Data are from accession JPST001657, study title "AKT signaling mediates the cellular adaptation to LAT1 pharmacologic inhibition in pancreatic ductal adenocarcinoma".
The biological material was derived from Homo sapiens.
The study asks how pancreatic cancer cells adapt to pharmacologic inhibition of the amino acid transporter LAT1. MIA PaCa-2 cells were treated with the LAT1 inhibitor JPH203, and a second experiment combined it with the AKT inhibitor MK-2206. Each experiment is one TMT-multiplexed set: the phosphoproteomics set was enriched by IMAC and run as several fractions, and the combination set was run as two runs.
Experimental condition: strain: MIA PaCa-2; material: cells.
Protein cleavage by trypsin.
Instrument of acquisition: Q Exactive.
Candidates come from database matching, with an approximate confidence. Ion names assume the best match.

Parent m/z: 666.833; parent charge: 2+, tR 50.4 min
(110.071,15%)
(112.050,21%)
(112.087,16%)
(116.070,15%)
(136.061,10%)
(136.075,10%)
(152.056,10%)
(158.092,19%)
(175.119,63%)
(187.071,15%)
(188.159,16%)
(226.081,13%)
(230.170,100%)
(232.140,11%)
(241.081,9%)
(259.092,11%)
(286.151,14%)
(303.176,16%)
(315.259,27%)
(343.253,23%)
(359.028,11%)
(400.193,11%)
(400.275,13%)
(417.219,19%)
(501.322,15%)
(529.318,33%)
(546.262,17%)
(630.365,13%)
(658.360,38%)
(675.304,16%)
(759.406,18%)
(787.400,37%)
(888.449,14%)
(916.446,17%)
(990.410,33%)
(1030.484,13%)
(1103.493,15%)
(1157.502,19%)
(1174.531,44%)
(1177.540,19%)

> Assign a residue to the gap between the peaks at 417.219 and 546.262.
Gap of 129.043 observed, consistent with residue mass 129.043 for glutamate (E).

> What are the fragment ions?
175.119,y1 +R
303.176,y2 +Q
417.219,y3 +N
546.262,y4 +E
675.304,y5 +E
990.410,y8 +GEE
343.253,b1 +(+229.16)-L
400.275,b2 +G
529.318,b3 +E
658.360,b4 +E
787.400,b5 +E
916.446,b6 +E
1030.484,b7 +N
158.092,y1-NH3
286.151,y2-NH3
400.193,y3-NH3
315.259,a1
501.322,a3
630.365,a4
759.406,a5
888.449,a6
187.071,int GE
241.081,int EE-H2O
259.092,int EE
112.087,imm(R-NH3)
230.170,cleaved tag

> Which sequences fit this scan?
(+229.16)-LGEEEENQR
Estimated confidence: almost certain

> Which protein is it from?
CWF19-like protein 2 (CWF19L2, Q2TBE0), residues 650 to 658.

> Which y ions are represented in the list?
y1, y2, y3, y4, y5 and y8.

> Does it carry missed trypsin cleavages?
No, none.